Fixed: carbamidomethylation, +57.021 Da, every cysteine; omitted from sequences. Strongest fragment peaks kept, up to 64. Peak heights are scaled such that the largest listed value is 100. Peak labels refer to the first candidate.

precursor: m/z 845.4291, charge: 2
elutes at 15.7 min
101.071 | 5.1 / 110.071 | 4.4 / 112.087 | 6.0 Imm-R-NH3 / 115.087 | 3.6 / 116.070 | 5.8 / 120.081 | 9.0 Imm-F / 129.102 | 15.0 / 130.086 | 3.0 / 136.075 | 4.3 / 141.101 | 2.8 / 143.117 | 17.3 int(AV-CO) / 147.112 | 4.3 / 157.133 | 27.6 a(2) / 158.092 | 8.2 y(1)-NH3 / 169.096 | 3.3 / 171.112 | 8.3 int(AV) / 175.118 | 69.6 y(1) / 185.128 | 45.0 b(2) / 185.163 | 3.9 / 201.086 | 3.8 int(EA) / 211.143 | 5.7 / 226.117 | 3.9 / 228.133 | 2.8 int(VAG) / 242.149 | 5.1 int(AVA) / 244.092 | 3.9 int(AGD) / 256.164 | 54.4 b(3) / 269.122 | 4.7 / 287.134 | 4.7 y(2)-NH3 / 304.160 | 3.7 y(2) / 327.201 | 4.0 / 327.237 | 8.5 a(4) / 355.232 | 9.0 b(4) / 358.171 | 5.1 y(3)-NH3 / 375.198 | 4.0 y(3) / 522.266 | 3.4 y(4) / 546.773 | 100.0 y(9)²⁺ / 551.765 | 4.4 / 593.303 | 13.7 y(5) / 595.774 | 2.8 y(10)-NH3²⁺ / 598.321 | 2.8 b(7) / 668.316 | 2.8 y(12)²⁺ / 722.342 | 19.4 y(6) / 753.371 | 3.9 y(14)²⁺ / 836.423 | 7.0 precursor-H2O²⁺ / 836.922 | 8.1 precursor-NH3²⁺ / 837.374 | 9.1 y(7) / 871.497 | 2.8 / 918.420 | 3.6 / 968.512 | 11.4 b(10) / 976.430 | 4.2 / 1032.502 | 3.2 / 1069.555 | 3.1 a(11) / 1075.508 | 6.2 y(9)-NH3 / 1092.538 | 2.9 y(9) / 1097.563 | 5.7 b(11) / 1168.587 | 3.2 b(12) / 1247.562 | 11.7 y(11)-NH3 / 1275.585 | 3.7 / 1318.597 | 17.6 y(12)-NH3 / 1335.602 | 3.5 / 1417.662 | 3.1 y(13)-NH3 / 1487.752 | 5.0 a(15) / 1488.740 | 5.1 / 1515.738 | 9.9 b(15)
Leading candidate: ALAVAGDVRDEAFAER, probability 99%
Molecular formula: C72H116N22O25 | Monoisotopic mass: 1688.8482 Da | Precursor mass error: -2.7 ppm | Intensity explained: 84% | Backbone bonds with an ion: 11 of 15 | Observed mass: 1688.844 Da

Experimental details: The digesting enzyme was trypsin. Instrument = Q Exactive HF; fragmentation = HCD.